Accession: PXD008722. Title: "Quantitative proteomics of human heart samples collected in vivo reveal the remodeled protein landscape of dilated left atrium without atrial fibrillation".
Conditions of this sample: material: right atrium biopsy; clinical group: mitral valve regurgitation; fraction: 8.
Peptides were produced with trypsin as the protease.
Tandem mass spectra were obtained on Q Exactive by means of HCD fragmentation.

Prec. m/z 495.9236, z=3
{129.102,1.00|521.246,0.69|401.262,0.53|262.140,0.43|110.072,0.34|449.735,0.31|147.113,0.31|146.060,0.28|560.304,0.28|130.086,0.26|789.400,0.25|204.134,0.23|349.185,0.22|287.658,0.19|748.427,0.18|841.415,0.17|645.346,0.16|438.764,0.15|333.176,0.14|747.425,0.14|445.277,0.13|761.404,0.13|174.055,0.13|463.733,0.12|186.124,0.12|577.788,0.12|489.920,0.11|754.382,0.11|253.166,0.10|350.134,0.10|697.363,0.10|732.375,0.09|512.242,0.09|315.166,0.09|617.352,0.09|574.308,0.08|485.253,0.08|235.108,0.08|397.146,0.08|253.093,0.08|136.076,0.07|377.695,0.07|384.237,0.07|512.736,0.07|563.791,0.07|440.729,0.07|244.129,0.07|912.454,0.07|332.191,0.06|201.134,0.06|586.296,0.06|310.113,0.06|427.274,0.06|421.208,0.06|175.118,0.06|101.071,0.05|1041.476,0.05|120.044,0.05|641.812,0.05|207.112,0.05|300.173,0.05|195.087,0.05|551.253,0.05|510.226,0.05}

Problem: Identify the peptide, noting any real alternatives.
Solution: LRNW[Trp->Kynurenin]ASGHDLQGK (confidence 90%)

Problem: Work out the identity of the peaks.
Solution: 147.113 y1 | 204.134 y2 | 332.191 y3 | 445.277 y4 | 560.304 y5 | 697.363 y6 | 349.185 y6++ | 754.382 y7 | 377.695 y7++ | 841.415 y8 | 421.208 y8++ | 912.454 y9 | 384.237 b3 | 574.308 b4 | 287.658 b4++ | 645.346 b5 | 732.375 b6 | 789.400 b7 | 463.733 b8++ | 1041.476 b9 | 521.246 b9++ | 577.788 b10++ | 641.812 b11++ | 129.102 y1-H2O | 130.086 y1-NH3 | 186.124 y2-H2O | 315.166 y3-NH3 | 253.166 b2-NH3 | 512.242 b9-H2O++ | 512.736 b9-NH3++ | 617.352 a5 | 761.404 a7 | 489.920 precursor-H2O+++ | 195.087 int. GH | 253.093 int. HD | 310.113 int. GHD | 397.146 int. SGHD | 101.071 imm. Q | 110.072 imm. H

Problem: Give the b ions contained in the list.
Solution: b3, b4, b5, b6, b7, b8, b9, b10 and b11.

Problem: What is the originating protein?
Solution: NADH dehydrogenase [ubiquinone] 1 alpha subcomplex subunit 7 (NDUFA7, O95182), residues 11 to 23.

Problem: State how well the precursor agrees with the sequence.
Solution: Against the calculated m/z of 495.9234, the error is +0.4 ppm.